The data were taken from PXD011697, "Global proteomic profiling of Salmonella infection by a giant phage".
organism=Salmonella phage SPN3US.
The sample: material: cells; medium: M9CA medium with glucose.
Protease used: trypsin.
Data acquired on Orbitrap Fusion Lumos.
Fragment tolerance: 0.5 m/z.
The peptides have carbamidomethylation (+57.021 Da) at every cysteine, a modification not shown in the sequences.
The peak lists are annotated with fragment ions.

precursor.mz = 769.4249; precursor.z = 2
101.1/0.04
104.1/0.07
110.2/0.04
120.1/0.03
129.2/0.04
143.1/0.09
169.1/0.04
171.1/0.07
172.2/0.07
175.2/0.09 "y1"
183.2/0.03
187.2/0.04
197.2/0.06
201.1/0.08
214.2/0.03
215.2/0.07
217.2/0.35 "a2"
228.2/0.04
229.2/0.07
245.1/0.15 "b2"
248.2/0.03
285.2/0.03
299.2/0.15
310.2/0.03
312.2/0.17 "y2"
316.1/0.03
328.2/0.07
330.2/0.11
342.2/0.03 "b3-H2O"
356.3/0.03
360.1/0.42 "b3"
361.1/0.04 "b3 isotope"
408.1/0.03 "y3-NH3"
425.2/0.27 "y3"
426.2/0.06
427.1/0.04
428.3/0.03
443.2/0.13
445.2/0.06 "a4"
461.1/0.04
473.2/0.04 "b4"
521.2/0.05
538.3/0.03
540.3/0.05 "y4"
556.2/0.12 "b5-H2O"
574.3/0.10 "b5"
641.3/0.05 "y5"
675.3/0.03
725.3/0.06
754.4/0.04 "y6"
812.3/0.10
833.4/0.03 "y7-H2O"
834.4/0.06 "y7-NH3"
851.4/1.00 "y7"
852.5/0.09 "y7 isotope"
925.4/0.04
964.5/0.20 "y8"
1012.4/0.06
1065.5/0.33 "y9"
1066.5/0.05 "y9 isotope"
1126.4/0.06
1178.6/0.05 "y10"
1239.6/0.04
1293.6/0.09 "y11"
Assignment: MIDITLPLTDIHR
Confidence in the match: very high, 99%
Theoretical neutral mass: 1536.8334 Da; Precursor mass error: +1.2 ppm; Intensity explained: 64%; Bonds covered: 11 of 12; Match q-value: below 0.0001